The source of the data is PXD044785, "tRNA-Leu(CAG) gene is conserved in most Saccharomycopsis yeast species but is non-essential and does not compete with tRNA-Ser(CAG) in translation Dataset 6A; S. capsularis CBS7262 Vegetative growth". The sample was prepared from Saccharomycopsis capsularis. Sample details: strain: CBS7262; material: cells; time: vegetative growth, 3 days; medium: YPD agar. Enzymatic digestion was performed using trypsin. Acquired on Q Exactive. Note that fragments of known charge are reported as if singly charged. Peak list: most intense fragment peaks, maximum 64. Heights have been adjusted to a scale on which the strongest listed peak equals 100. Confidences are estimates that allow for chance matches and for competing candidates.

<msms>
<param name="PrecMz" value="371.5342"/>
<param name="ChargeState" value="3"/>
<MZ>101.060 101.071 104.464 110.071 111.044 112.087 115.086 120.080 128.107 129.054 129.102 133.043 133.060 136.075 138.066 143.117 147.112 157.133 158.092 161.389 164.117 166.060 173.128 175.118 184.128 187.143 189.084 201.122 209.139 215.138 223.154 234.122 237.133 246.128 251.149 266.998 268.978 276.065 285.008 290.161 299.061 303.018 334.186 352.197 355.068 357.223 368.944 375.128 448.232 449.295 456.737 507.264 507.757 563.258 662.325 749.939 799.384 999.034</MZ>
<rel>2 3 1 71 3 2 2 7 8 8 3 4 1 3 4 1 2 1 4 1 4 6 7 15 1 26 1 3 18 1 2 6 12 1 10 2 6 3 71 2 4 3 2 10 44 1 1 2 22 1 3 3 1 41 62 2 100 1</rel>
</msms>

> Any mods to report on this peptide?
Yes. What should be reported: carbamidomethylation on C7.

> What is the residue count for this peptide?
It has 9 residues.

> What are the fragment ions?
799.384 → y6
110.071 → immonium H
662.325 → y5
563.258 → y4
187.143 → int(TL-CO)
448.232 → y3
209.139 → int(HV-CO)
175.118 → y1
237.133 → int(HV)
251.149 → int(LH)
352.197 → int(TLH)
173.128 → a2
133.043 → immonium C(cam)
158.092 → y1-NH3
276.065 → int(DC[Carbamidomethyl])
201.122 → b2
456.737 → y7++
507.264 → y8++
223.154 → int(LH-CO)
112.087 → immonium R-NH3
334.186 → int(TLH-H2O)
215.138 → int(TL)

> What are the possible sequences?
VTLHVDC[Carbamidomethyl]LR - 99%

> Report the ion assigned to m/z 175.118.
m/z 175.118 is y1: the last residue (R), charge 1+.

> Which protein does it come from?
Imidazoleglycerol-phosphate dehydratase (DASC09_052350, A0AAV5QUP9, Saccharomycopsis crataegensis), residues 184 to 192.

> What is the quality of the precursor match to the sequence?
From the calculated m/z, 371.5342, an error of 0.0 ppm follows.